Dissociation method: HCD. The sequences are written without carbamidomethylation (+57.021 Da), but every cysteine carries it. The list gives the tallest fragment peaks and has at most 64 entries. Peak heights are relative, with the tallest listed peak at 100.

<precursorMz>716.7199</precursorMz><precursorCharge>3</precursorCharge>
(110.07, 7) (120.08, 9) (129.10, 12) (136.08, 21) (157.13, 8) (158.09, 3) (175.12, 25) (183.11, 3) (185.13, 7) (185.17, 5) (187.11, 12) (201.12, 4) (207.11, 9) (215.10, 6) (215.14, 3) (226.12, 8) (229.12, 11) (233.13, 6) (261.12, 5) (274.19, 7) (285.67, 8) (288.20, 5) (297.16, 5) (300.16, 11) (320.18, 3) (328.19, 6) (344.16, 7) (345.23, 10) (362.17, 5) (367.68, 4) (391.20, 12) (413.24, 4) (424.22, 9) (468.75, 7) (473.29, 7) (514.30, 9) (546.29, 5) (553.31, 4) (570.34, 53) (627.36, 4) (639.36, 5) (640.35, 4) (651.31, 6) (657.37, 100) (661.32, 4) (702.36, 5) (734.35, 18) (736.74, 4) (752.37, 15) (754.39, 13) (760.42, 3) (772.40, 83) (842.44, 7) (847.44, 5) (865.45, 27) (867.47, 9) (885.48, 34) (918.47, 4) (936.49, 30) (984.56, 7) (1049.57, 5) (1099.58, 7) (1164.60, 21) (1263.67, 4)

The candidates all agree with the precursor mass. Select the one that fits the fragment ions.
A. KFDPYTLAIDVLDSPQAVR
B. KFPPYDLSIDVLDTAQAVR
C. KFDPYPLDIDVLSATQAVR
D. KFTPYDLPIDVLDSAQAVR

A
A count of matched b and y ions gives 20 for A, 4 for B, 6 for C and 6 for D.

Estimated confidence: 0.99
Ion assignments: y1 = 175.12, y2 = 274.19, y3 = 345.23, y4 = 473.29, y5 = 570.34, y5^2 = 285.67, y6 = 657.37, y7 = 772.40, y8 = 885.48, y9 = 984.56, y10 = 1099.58, b3 = 391.20, b5 = 651.31, b6 = 752.37, b7 = 865.45, b8 = 936.49, b8^2 = 468.75, b9 = 1049.57, b10 = 1164.60, b11 = 1263.67, y1-NH3 = 158.09, y5-NH3 = 553.31, y6-H2O = 639.36, y6-NH3 = 640.35, y6-H2O^2 = 320.18, y7-H2O = 754.39, y8-H2O = 867.47, b6-H2O = 734.35, b6-H2O^2 = 367.68, b7-H2O = 847.44, b7-H2O^2 = 424.22, b8-H2O = 918.47, internal LA-CO = 157.13, internal LA = 185.13, internal DV-CO = 187.11, internal ID-CO = 201.12, internal DV = 215.10, internal TL = 215.14, internal PQ = 226.12, internal ID = 229.12, internal PY-CO = 233.13, internal PY = 261.12, internal PQA = 297.16, internal AID = 300.16, internal IDV = 328.19, internal PYT-H2O = 344.16, internal PYT = 362.17, internal LAID = 413.24, internal PYTLA = 546.29, imm F = 120.08, imm Y = 136.08